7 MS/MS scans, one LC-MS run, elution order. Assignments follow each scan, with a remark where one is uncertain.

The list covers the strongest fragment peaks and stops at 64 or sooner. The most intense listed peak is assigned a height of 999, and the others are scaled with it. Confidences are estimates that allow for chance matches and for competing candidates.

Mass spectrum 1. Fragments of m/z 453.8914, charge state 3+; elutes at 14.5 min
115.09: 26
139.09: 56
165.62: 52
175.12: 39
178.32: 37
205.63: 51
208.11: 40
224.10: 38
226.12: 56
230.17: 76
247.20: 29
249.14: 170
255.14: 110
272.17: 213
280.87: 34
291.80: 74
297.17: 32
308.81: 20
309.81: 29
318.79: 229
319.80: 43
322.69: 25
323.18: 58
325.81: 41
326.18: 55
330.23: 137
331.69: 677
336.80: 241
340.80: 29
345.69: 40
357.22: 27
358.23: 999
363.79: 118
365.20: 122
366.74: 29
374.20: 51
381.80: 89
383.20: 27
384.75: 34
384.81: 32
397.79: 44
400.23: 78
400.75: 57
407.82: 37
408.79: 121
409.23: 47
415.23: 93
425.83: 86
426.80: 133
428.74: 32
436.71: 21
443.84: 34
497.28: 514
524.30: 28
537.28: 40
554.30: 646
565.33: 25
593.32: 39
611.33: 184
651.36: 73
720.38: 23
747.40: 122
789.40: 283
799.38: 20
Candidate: (+229.16)-QPSS(+79.97)PGPQPR
Probability correct: 0.55
Could also be: (+229.16)-QPS(+79.97)SPGPQPR 0.45
These differ only in where the modification sits.
Measured neutral mass: 1358.652 Da
What each peak is (first sequence): 358.23 b1+, 554.30 y5+, 497.28 y4+, 272.17 y2+, 611.33 b4-H3PO4+, 249.14 y4++, 330.23 a1+, 255.14 y2-NH3+, 400.23 y3+, 230.17 tag ion, 651.36 y6+, 226.12 internal-PQ, 326.18 y6++, 537.28 y5-NH3+, 175.12 y1+, 524.30 b3-H2O+, 383.20 y3-NH3+, 720.38 y7-H3PO4+

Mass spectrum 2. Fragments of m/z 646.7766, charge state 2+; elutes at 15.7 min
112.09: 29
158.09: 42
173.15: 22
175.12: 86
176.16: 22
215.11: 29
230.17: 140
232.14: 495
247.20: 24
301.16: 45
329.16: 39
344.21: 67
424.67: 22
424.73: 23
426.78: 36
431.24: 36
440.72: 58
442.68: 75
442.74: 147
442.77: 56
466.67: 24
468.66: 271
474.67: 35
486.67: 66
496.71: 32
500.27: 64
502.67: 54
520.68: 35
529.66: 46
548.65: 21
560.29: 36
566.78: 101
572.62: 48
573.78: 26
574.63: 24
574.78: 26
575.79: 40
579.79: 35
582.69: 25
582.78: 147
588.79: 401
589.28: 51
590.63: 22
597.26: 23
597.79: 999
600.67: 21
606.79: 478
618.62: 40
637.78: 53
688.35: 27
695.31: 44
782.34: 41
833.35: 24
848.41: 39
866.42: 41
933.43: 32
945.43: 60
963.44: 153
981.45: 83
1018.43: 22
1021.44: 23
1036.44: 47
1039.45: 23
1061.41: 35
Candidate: (+229.16)-NSS(+79.97)FSGGDGR
Probability correct: 0.55
Could also be: (+229.16)-NS(+79.97)SFSGGDGR 0.45
These differ only in where the modification sits.
Measured neutral mass: 1291.539 Da
What each peak is (first sequence): 597.79 prec-H3PO4++, 232.14 y2+, 963.44 b8-H3PO4+, 230.17 tag ion, 175.12 y1+, 344.21 b1+, 500.27 b3-H3PO4+, 637.78 prec-H2O++, 695.31 y7+, 158.09 y1-NH3+, 848.41 b7-H3PO4+, 329.16 y3-H2O+, 431.24 b2+, 1061.41 b8+, 112.09 imm(R-NH3), 215.11 y2-NH3+

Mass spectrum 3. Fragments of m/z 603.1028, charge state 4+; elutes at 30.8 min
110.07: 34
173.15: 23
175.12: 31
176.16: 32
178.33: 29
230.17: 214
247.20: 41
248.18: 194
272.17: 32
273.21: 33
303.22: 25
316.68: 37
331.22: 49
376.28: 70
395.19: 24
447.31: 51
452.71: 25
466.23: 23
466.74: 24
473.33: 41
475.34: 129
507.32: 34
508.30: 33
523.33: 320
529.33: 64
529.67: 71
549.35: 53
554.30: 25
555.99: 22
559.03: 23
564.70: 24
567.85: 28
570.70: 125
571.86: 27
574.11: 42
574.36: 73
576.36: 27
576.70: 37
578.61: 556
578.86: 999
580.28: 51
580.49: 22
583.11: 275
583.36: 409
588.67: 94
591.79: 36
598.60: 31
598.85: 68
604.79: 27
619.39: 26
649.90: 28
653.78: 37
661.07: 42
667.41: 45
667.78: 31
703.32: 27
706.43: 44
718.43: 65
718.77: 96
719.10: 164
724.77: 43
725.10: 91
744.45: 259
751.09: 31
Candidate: (+229.16)-TPVK(+229.16)EGAK(+229.16)S(+79.97)PAEAK(+229.16)
Probability correct: 0.90
Could also be: none
PTMs: a TMT 6/10/11-plex tag on the N-terminus, a TMT 6/10/11-plex tag on K4, a TMT 6/10/11-plex tag on K8, phosphorylation on S9 and a TMT 6/10/11-plex tag on K14; Elemental formula: C93[13C]16H186N21[15N]4O32P; Matched intensity: 42%; Backbone bonds with an ion: 6 of 13; Measured neutral mass: 2408.382 Da; Residues whose order the peaks leave open: P2-E5, G6-S9, P10-A11
What each peak is: 578.86 prec-H3PO4++++ isotope, 578.61 prec-H3PO4++++, 744.45 y5+, 230.17 tag ion, 376.28 y1+, 598.85 prec-NH3++++, 447.31 y2+, 331.22 b1+, 507.32 b5++, 598.60 prec-H2O++++, 649.90 y9-H3PO4++, 576.36 y3+, 303.22 a1+, 555.99 b9+++

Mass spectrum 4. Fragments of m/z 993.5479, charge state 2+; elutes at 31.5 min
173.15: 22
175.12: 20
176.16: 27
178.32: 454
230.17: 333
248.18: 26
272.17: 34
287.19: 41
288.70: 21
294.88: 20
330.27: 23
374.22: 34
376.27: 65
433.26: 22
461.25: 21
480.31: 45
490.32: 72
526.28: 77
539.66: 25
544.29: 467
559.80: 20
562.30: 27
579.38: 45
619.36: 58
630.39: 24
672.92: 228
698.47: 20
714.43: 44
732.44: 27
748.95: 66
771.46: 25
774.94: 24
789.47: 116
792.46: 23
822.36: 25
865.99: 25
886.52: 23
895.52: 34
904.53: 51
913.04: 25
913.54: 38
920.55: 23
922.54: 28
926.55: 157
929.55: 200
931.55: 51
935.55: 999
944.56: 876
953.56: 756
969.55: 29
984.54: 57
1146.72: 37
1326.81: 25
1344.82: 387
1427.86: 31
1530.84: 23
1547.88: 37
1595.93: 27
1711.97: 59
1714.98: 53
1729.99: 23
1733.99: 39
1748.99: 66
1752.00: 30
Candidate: (+229.16)-GSST(+79.97)PTK(+229.16)GIENK(+229.16)
Probability correct: 0.99
Could also be: none
PTMs: a TMT 6/10/11-plex tag on the N-terminus, phosphorylation on T4, a TMT 6/10/11-plex tag on K7 and a TMT 6/10/11-plex tag on K12; Elemental formula: C74[13C]12H148N18[15N]3O29P; Matched intensity: 44%; Backbone bonds with an ion: 10 of 11; Measured neutral mass: 1985.081 Da; Residues whose order the peaks leave open: P5-T6
What each peak is: 944.56 prec-H3PO4++, 544.29 b4-H3PO4+, 1344.82 y8+, 230.17 tag ion, 672.92 y8++, 789.47 y5+, 490.32 y2+, 376.27 y1+, 619.36 y3+, 984.54 prec-H2O++, 714.43 y4-H2O+, 287.19 b1+, 1146.72 y6+, 374.22 b2+, 1427.86 y9-H3PO4+, 732.44 y4+, 822.36 b6-H2O+, 1326.81 y8-H2O+, 771.46 y5-H2O+, 433.26 a3+, 461.25 b3+

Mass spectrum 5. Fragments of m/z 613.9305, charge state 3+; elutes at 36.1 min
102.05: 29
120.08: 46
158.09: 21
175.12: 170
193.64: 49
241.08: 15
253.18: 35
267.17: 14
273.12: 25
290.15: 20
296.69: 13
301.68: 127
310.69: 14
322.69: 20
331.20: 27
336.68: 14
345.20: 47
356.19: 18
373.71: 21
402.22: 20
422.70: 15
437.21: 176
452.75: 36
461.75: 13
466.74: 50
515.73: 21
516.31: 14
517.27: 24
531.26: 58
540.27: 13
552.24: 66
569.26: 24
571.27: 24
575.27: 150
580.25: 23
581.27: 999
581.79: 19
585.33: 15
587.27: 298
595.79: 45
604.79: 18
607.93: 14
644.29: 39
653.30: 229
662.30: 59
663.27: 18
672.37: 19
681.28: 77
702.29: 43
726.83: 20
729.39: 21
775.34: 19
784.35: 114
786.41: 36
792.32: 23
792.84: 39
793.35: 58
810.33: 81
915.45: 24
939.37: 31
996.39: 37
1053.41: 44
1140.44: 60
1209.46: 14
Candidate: (+229.16)-RFS(+79.97)SGGEEEDFDR
Probability correct: 0.95
Could also be: none
PTMs: a TMT 6/10/11-plex tag on the N-terminus and phosphorylation on S3; Elemental formula: C71[13C]4H112N20[15N]O31P; Matched intensity: 72%; Backbone bonds with an ion: 12 of 12; Measured neutral mass: 1838.770 Da; Residues whose order the peaks leave open: none
What each peak is: 581.27 prec-H3PO4+++, 653.30 b10-H3PO4++, 437.21 y3+, 175.12 y1+, 301.68 b3-H3PO4++, 784.35 b12-H3PO4++, 810.33 y6+, 681.28 y5+, 552.24 y4+, 1140.44 y10+, 531.26 b8-H3PO4++, 466.74 b7-H3PO4++, 193.64 b1++, 345.20 b4-H3PO4++, 120.08 imm(F), 595.79 b9-H3PO4++, 1053.41 y9+, 702.29 b10++, 996.39 y8+, 939.37 y7+, 102.05 imm(E), 273.12 y2-NH3+, 792.32 y6-H2O+, 580.25 b8++, 373.71 b5-H3PO4++, 158.09 y1-NH3+, 515.73 b7++, 402.22 b6-H3PO4++, 290.15 y2+, 726.83 b11-H3PO4++, 663.27 y5-H2O+, 422.70 b5++, 516.31 b2-NH3+, 267.17 b2++, 1209.46 y11-H3PO4+, 607.93 prec-H2O+++

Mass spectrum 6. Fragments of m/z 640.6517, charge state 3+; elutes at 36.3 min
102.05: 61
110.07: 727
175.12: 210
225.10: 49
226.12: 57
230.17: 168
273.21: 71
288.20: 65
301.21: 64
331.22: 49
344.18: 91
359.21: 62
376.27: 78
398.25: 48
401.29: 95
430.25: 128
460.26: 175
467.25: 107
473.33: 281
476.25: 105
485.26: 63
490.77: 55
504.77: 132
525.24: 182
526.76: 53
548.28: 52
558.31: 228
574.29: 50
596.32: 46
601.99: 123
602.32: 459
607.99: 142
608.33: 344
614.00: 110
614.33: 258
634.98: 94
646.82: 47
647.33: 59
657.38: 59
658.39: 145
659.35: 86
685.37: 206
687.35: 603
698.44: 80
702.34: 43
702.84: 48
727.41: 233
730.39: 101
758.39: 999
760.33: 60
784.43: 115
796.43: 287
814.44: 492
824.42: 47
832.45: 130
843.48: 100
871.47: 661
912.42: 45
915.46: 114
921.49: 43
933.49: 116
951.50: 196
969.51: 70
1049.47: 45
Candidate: (+229.16)-AEQEAIHSS(+79.97)QEIIR
Probability correct: 0.99
Could also be: none
PTMs: a TMT 6/10/11-plex tag on the N-terminus and phosphorylation on S9; Elemental formula: C75[13C]4H132N22[15N]O30P; Matched intensity: 62%; Backbone bonds with an ion: 12 of 13; Measured neutral mass: 1918.933 Da; Residues whose order the peaks leave open: Q10-E11
What each peak is: 758.39 b5+, 110.07 imm(H), 871.47 b6+, 687.35 b4+, 814.44 y7-H3PO4+, 727.41 y6-H3PO4+, 558.31 b3+, 175.12 y1+, 951.50 y8-H3PO4+, 525.24 y8++, 230.17 tag ion, 658.39 y5+, 607.99 prec-H3PO4+++, 504.77 b7++, 430.25 b2+, 476.25 y8-H3PO4++, 730.39 a5+, 843.48 a6+, 401.29 y3+, 659.35 a4+, 273.21 a1+, 288.20 y2+, 301.21 b1+, 102.05 imm(E), 760.33 b11++, 647.33 b10-H3PO4++ isotope, 548.28 b8++, 225.10 internal-HS, 646.82 b10-H3PO4++, 912.42 y7+, 1049.47 y8+

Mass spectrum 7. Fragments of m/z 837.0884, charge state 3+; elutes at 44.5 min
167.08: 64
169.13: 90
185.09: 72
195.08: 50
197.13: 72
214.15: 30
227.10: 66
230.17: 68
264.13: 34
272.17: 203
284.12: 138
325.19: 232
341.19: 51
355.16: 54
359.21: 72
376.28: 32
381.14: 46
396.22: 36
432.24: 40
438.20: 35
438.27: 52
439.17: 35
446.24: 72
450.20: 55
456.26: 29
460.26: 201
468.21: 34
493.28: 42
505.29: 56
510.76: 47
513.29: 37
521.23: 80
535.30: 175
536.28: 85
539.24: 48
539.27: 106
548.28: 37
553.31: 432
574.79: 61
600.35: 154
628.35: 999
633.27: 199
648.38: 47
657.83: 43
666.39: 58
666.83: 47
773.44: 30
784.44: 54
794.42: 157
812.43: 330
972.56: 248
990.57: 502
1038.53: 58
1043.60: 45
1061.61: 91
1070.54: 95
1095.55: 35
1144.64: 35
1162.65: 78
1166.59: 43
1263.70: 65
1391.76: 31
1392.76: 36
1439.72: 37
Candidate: (+229.16)-ETPAPS(+79.97)PEGATTAPVQIPPSPR
Probability correct: 0.65
Could also be: (+229.16)-ETPAPSPEGAT(+79.97)TAPVQIPPSPR 0.20; (+229.16)-ETPAPSPEGATTAPVQIPPS(+79.97)PR 0.10; (+229.16)-ETPAPSPEGATT(+79.97)APVQIPPSPR 0.05
These differ only in where the modification sits.
Measured neutral mass: 2508.243 Da
What each peak is (first sequence): 628.35 b4+, 990.57 y9+, 553.31 y5+, 972.56 y9-H2O+, 325.19 y6-NH3++, 272.17 y2+, 460.26 b2+, 535.30 y5-H2O+, 794.42 b6-H3PO4+, 600.35 a4+, 284.12 internal-PEG, 1061.61 y10+, 169.13 internal-PV-CO, 536.28 y5-NH3+, 1162.65 y11+, 185.09 internal-PS, 197.13 internal-PV, 359.21 b1+, 230.17 tag ion, 227.10 internal-PE, 1263.70 y12+, 167.08 internal-PS-H2O, 666.39 y6+, 355.16 internal-PEGA, 438.27 internal-PVQI, 341.19 y3-H2O+, 648.38 y6-H2O+, 1043.60 y10-H2O+, 396.22 internal-APVQ, 1392.76 y14+ isotope, 1144.64 y11-H2O+, 1391.76 y14+, 456.26 y4+

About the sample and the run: Sample: Mus musculus. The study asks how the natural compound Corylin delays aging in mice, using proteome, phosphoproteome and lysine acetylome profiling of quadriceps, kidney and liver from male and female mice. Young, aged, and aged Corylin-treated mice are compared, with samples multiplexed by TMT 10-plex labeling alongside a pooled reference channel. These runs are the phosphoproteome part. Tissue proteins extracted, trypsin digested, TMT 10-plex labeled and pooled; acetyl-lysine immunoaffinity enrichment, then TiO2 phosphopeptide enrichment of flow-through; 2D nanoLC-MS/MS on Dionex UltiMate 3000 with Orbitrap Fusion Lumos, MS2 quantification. Conditions of this sample: strain: C57BL/6J; material: quadriceps muscle; extract: TiO2 phosphopeptide enrichment (acetyl-lysine flow-through); sex: female; mixed groups: young, aged, aged + Corylin, pooled reference. Proteolytic enzyme: trypsin. Analysis was carried out on Orbitrap Fusion Lumos.